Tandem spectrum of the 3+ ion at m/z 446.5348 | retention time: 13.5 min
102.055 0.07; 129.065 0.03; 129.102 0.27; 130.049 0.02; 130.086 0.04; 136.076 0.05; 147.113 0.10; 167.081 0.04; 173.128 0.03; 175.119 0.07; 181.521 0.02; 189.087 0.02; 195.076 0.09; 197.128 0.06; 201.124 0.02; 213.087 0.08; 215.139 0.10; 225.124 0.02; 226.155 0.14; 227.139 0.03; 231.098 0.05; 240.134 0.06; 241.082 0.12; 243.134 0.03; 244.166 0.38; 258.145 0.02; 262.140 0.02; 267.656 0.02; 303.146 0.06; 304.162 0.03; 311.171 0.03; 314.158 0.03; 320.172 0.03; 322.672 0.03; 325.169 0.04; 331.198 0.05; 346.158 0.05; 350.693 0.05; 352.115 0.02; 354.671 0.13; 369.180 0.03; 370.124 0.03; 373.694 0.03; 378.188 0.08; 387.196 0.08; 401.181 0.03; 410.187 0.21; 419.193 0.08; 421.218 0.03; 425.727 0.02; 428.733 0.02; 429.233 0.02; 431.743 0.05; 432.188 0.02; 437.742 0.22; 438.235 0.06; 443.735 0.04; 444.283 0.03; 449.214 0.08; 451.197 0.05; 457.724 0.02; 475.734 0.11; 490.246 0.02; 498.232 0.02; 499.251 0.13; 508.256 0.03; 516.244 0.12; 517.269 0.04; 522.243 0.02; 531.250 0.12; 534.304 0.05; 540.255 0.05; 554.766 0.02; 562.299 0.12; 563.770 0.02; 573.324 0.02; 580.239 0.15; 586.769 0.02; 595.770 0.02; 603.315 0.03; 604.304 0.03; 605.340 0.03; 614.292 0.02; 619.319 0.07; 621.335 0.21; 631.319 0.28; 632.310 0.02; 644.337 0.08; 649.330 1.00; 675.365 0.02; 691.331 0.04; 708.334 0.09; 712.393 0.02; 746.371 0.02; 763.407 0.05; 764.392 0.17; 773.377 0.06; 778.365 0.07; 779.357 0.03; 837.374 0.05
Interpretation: EEELEKEM(ox)ER 0.99
Mods: oxidation on M8
Intensity explained: 26%
Bond coverage: 8 of 9
Measured neutral mass: 1336.583 Da
Order not fixed by the main ion series: none
Fragment matches: a1+ (102.055), y1+ (175.119), a2+ (231.098), b2-H2O+ (241.082), y2+ (304.162), y5-CH4SO++ (322.672), y5-NH3++ (346.158), y5++ (354.671), b3-H2O+ (370.124), y3-CH4SO+ (387.196), y6-H2O++ (410.187), y6++ (419.193), y7-CH4SO++ (443.735), y3+ (451.197), y7++ (475.734), y8-CH4SO++ (508.256), y4-CH4SO+ (516.244), y8-H2O++ (531.250), y8++ (540.255), y4+ (580.239), y9-H2O++ (595.770), y5-CH4SO+ (644.337), y5+ (708.334), y6-CH4SO+ (773.377), y6+ (837.374)

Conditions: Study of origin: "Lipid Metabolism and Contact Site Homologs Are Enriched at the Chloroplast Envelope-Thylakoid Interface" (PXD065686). The sample originates from Lathyrus oleraceus. Experimental condition: material: chloroplast membrane fraction; extract: sucrose gradient membrane fraction, in-gel tryptic digest. The digestion used trypsin. These spectra were measured on Orbitrap Eclipse.